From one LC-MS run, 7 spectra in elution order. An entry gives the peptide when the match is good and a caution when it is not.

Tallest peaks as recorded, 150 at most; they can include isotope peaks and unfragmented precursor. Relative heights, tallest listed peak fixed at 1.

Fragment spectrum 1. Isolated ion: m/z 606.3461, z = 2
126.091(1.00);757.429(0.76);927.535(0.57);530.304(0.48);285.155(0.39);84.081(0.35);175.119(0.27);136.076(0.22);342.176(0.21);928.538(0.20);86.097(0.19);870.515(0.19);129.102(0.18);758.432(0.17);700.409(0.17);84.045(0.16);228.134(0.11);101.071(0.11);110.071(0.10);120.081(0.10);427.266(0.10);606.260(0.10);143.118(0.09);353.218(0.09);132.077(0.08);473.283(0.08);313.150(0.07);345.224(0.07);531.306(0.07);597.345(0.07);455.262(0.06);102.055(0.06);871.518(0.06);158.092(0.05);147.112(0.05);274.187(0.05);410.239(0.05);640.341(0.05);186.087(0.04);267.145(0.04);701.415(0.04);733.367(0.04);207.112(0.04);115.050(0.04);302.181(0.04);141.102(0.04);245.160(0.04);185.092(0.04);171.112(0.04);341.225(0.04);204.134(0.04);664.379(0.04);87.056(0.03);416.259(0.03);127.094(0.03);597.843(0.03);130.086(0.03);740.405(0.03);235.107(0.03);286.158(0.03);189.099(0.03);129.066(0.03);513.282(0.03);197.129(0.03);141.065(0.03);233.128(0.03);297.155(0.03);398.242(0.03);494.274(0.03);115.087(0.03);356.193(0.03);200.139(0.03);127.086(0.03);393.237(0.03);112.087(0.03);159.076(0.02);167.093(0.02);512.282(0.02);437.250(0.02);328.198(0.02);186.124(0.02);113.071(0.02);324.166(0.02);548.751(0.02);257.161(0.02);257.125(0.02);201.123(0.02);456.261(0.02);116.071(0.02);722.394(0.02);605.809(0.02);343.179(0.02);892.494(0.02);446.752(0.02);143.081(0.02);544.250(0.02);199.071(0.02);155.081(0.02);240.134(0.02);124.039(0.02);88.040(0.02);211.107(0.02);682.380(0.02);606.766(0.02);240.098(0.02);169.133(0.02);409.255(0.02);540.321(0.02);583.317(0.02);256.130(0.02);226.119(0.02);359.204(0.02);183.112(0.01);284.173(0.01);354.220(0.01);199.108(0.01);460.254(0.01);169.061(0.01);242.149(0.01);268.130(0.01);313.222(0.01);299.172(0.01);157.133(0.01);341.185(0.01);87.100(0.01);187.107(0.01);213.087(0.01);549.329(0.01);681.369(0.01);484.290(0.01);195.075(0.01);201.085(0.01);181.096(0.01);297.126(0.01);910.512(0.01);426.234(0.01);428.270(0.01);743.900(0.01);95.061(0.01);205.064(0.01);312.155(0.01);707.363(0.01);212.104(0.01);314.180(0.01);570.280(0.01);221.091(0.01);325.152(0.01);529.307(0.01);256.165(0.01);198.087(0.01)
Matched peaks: no assignments
Putative peptide: unassigned

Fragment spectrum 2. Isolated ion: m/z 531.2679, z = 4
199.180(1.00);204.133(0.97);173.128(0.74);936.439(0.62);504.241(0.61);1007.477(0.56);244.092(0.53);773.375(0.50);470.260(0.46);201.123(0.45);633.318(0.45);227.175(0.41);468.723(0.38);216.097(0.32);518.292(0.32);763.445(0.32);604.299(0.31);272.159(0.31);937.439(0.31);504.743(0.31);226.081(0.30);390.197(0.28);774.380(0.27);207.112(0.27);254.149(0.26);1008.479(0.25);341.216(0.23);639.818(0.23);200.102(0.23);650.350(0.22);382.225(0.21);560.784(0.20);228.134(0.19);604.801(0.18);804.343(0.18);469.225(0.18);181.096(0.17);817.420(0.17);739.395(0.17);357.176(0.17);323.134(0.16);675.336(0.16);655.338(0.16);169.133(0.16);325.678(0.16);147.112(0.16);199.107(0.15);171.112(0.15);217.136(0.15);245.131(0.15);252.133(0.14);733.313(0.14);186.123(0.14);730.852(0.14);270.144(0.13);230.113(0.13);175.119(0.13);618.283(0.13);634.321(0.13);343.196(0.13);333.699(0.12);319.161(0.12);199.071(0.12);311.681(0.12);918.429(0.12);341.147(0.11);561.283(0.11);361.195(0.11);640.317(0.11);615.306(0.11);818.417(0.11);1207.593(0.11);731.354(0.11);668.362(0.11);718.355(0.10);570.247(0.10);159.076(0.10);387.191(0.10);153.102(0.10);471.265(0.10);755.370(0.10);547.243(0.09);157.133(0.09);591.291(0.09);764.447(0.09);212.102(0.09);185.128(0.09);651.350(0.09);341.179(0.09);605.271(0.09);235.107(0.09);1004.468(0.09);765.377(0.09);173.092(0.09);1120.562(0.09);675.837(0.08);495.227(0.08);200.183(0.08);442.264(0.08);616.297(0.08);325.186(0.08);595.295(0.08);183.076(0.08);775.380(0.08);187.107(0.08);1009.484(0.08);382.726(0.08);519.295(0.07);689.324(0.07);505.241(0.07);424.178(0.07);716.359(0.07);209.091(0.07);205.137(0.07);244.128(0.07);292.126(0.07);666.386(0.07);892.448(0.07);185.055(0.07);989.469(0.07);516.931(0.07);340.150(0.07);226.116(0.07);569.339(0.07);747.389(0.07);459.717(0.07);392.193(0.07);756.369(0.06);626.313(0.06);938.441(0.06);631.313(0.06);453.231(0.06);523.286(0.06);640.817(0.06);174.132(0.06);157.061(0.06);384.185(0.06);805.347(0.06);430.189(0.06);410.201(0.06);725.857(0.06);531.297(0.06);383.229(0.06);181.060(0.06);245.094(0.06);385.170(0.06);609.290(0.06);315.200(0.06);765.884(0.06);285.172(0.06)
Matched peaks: no assignments
Putative peptide: unknown

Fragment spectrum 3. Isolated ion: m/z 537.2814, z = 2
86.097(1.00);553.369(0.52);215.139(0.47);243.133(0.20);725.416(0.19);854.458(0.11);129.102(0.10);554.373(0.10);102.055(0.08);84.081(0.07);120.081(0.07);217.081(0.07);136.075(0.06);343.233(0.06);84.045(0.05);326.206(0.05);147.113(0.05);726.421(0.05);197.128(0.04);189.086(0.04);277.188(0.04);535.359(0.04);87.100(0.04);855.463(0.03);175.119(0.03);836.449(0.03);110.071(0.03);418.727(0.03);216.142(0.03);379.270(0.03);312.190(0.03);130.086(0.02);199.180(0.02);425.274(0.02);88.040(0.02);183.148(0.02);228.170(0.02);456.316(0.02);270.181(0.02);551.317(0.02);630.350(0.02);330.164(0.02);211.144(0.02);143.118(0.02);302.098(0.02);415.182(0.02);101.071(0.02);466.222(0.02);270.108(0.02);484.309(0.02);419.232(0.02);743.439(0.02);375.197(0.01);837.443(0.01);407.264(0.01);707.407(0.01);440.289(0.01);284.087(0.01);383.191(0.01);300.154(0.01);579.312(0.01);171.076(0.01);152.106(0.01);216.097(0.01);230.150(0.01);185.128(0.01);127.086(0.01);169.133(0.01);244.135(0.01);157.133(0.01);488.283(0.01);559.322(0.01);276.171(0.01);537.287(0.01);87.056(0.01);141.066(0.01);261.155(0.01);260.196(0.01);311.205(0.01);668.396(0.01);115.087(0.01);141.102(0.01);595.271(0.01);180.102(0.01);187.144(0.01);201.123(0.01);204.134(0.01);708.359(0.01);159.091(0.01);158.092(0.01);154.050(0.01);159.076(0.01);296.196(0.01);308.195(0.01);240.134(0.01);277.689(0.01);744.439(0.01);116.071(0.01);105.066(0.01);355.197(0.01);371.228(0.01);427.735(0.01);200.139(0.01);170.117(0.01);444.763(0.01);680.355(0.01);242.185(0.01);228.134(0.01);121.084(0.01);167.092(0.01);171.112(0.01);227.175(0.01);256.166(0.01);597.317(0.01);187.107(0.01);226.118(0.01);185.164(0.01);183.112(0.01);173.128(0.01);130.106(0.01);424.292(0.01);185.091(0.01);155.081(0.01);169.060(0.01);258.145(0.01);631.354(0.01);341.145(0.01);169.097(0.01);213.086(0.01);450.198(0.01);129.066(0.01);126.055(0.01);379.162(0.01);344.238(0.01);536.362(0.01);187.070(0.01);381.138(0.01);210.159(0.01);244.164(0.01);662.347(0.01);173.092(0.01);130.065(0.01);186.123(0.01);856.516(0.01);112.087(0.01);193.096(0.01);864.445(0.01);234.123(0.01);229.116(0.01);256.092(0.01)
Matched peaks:
| m/z | ion |
|---|---|
| 147.113 | y1 +K |
| 261.155 | y2 +N |
| 375.197 | y3 +N |
| 488.283 | y4 +L |
| 559.322 | y5 +A |
| 630.350 | y6 +A |
| 743.439 | y7 +L |
| 129.102 | y1-18 |
| 130.086 | y1-17 |
| 854.458 | y8-18 |
| 427.735 | y8-18(2+) |
| 87.056 | a1 |
| 256.166 | internal-LAA |
| 330.164 | internal-SEL |
| 84.045 | E-18 immonium |
| 84.081 | K-17 immonium |
| 86.097 | L/I immonium |
| 102.055 | E immonium |
| 87.100 | L/I immonium 13C |
| 130.106 | y1-18 13C |
| 631.354 | y6 13C |
| 744.439 | y7 13C |
| 855.463 | y8-18 13C |
Putative peptide: NSELAALNNK
Chance of being right: 75%

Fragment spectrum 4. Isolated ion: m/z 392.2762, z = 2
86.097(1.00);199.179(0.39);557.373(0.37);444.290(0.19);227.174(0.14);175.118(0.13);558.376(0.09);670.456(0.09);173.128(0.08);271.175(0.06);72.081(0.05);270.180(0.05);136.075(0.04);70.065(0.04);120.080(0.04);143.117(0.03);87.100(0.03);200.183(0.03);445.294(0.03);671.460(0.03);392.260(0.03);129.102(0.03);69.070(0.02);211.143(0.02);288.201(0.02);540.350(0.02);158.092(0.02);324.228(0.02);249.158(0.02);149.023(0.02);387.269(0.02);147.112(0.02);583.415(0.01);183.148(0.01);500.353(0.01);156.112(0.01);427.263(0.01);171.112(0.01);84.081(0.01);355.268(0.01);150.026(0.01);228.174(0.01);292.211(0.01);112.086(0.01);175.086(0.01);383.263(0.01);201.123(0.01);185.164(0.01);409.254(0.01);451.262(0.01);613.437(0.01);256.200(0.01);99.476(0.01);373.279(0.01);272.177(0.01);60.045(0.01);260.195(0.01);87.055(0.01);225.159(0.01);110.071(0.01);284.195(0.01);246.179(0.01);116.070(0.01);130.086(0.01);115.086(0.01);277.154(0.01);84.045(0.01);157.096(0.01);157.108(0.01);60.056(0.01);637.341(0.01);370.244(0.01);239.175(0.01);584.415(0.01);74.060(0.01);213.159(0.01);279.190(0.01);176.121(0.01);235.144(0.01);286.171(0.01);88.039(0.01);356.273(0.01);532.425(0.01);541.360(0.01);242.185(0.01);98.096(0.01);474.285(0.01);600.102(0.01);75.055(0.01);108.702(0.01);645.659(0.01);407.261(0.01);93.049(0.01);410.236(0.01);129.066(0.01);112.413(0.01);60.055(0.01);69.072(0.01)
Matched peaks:
| m/z | ion |
|---|---|
| 175.118 | y1 +R |
| 288.201 | y2 +L |
| 387.269 | y3 +V |
| 444.290 | y4 +G |
| 557.373 | y5 +L |
| 279.190 | y5(2+) |
| 670.456 | y6 +L |
| 227.174 | b2 +IL |
| 157.108 | y1-18 |
| 158.092 | y1-17 |
| 271.175 | y2-17 |
| 370.244 | y3-17 |
| 427.263 | y4-17 |
| 540.350 | y5-17 |
| 199.179 | a2 |
| 129.102 | internal-GV-28 |
| 143.117 | internal-LG-28 |
| 157.096 | internal-GV |
| 171.112 | internal-LG |
| 185.164 | internal-VL-28 |
| 213.159 | internal-VL |
| 270.180 | internal-LGV |
| 284.195 | internal-LLG |
| 383.263 | internal-LLGV |
| 72.081 | V immonium |
| 86.097 | L/I immonium |
| 112.086 | R-17 immonium |
| 87.100 | L/I immonium 13C |
| 176.121 | y1 13C |
| 200.183 | a2 13C |
| 272.177 | y2-17 13C |
| 445.294 | y4 13C |
| 558.376 | y5 13C |
| 671.460 | y6 13C |
Putative peptide: ILLGVLR
Chance of being right: 95%
Chemical formula: C37H70N10O8 | Cleavages seen: 6 of 6 | Protein: NAD(P)-binding domain-containing protein (PTTT1_LOCUS54837, A0A8J9XDL2) | Protein positions: 204-210 | Stretches of unproven order: none

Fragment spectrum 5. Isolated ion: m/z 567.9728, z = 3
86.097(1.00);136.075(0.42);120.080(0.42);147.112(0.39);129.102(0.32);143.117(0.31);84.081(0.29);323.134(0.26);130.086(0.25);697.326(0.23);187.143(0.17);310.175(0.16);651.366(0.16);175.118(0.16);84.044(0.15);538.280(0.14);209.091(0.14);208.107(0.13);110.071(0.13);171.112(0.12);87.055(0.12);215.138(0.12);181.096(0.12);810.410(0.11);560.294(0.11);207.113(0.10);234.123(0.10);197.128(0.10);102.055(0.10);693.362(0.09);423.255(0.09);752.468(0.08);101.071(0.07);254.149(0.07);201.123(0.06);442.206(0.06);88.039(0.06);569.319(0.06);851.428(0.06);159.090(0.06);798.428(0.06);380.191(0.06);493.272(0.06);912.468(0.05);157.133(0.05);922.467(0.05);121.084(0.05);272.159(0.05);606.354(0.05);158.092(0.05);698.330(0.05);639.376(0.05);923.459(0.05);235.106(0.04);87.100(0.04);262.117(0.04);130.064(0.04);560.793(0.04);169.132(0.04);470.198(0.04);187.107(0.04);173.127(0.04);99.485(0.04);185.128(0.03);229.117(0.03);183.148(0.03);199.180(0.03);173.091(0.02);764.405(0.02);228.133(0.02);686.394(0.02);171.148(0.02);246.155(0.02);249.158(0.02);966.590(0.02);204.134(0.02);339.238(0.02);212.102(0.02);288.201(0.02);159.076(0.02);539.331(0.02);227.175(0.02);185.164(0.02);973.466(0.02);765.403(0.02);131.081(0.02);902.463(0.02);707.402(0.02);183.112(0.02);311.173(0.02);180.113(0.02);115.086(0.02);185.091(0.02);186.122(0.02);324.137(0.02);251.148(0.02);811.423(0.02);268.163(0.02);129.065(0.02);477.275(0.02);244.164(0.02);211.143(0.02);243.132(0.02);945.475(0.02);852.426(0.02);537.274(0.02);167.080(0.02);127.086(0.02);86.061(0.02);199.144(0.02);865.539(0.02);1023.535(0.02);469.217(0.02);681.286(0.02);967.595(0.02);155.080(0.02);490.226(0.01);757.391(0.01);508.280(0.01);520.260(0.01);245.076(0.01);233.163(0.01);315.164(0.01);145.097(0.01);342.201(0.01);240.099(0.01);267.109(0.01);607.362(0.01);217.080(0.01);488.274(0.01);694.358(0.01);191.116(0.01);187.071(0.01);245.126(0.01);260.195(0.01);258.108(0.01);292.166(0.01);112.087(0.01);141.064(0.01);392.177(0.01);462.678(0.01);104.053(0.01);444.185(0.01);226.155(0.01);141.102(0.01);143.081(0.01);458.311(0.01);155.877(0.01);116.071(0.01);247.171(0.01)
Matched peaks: no assignments
Putative peptide: not identified

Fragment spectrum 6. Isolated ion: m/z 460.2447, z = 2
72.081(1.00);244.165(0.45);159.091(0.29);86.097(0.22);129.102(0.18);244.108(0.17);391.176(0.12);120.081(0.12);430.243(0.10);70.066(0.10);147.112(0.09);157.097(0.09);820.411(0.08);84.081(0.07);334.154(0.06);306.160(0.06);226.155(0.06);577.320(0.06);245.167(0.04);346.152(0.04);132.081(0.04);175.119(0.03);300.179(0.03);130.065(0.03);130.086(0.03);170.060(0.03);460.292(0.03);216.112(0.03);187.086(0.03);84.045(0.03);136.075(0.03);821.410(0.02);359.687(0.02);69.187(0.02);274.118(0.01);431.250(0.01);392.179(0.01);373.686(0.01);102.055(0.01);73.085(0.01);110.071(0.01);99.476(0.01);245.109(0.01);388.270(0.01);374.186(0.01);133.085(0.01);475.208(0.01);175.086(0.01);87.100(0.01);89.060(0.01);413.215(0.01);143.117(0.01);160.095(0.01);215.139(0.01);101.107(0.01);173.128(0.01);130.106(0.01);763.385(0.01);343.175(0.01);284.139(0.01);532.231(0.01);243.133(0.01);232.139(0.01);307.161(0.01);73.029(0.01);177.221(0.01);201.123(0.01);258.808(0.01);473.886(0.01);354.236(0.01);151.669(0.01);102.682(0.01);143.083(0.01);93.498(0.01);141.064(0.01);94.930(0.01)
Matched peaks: no assignments
Putative peptide: unidentified

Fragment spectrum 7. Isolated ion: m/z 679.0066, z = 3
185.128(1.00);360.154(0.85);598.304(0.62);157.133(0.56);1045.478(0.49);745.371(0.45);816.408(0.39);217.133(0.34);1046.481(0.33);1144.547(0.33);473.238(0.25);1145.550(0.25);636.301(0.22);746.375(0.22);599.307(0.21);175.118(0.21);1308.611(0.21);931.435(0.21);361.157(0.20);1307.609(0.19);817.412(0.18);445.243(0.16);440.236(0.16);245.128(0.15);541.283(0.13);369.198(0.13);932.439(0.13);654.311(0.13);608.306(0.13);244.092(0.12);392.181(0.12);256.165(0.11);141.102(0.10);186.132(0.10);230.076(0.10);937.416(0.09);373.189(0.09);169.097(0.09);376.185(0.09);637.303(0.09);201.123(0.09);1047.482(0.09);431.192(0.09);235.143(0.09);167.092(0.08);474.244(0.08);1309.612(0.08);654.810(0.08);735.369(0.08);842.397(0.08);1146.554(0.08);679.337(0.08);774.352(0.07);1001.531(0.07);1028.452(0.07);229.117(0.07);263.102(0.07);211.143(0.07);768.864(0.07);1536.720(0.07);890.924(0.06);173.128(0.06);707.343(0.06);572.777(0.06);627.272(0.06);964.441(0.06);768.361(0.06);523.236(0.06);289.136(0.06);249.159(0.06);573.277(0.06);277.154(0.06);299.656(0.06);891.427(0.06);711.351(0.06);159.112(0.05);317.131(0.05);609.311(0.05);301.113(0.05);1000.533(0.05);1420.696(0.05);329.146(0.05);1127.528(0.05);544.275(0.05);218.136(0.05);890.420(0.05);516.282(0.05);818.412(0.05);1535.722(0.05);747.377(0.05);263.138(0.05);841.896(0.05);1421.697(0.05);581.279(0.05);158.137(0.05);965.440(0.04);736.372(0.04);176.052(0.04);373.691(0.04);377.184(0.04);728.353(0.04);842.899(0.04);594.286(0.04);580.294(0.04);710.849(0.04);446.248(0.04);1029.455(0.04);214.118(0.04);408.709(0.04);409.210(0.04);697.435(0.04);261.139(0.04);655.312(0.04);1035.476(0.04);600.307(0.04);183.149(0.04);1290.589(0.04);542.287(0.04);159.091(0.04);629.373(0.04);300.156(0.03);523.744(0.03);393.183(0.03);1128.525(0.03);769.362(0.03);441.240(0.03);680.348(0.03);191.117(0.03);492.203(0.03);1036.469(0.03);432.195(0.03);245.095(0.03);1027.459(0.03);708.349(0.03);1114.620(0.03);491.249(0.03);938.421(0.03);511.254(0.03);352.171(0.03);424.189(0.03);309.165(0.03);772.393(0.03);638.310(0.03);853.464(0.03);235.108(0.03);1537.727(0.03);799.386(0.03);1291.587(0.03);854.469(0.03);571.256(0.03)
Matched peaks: no assignments
Putative peptide: no reliable match

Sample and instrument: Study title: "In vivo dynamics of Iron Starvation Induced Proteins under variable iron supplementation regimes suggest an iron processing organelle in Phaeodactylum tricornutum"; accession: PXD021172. Species: Phaeodactylum tricornutum. Enzymatic digestion was performed using trypsin. The experiment used Q Exactive Plus as its mass spectrometer.